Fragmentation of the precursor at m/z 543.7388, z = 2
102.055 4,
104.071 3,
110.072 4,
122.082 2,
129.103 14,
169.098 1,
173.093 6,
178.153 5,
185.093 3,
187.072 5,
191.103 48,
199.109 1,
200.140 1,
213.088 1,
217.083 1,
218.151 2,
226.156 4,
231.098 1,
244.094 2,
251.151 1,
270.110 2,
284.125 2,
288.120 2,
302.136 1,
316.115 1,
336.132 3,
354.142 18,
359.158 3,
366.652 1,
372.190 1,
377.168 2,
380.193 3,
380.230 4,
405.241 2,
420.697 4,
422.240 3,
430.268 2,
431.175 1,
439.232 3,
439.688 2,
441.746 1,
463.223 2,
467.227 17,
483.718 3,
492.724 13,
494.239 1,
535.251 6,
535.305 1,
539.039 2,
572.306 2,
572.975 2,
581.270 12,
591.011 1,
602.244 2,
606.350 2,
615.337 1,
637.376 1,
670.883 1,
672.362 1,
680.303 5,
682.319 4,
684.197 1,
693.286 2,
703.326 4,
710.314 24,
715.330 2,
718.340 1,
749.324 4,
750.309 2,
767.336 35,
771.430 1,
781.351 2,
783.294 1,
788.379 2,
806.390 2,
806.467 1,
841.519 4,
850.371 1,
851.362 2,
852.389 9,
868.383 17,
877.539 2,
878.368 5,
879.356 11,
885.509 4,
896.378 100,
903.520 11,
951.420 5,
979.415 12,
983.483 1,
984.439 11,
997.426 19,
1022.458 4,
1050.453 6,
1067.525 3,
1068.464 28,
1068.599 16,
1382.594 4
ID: SEHINEGETA
How sure: almost certain, 99%
Modifications: none | Molecular formula: C43H67N13O20 | Monoisotopic mass: 1085.4625 Da | Matched intensity: 64% | Species: Homo sapiens | Neutral mass: 1085.463 Da
Explained peaks:
m/z 102.055: Imm-E
m/z 110.072: Imm-H
m/z 173.093: y2-H2O
m/z 187.072: internal-EG
m/z 191.103: y2
m/z 213.088: internal-ET-H2O
m/z 217.083: b2
m/z 231.098: internal-ET
m/z 244.094: internal-NE
m/z 251.151: internal-HI
m/z 270.110: internal-GET-H2O
m/z 288.120: internal-GET
m/z 302.136: y3-H2O
m/z 316.115: internal-EGE
m/z 336.132: b3-H2O
m/z 354.142: b3
m/z 359.158: y4-H2O
m/z 377.168: y4
m/z 380.193: internal-EHI
m/z 439.232: a4
m/z 439.688: b8-H2O++
m/z 467.227: b4
m/z 494.239: internal-EHIN
m/z 581.270: b5
m/z 602.244: y6-H2O
m/z 682.319: a6
m/z 693.286: b6-NH3
m/z 710.314: b6
m/z 715.330: y7-H2O
m/z 749.324: b7-H2O
m/z 750.309: b7-NH3
m/z 767.336: b7
m/z 852.389: y8-H2O
m/z 868.383: a8
m/z 878.368: b8-H2O
m/z 879.356: b8-NH3
m/z 896.378: b8
m/z 979.415: b9-H2O
m/z 997.426: b9

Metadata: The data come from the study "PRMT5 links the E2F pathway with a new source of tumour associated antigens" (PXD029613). Organism(s): Homo sapiens. Recorded for this sample: strain: HCT116; material: colon cancer cells. Digestion protocol: none (no protease). The mass spectrometer was Orbitrap Fusion Lumos.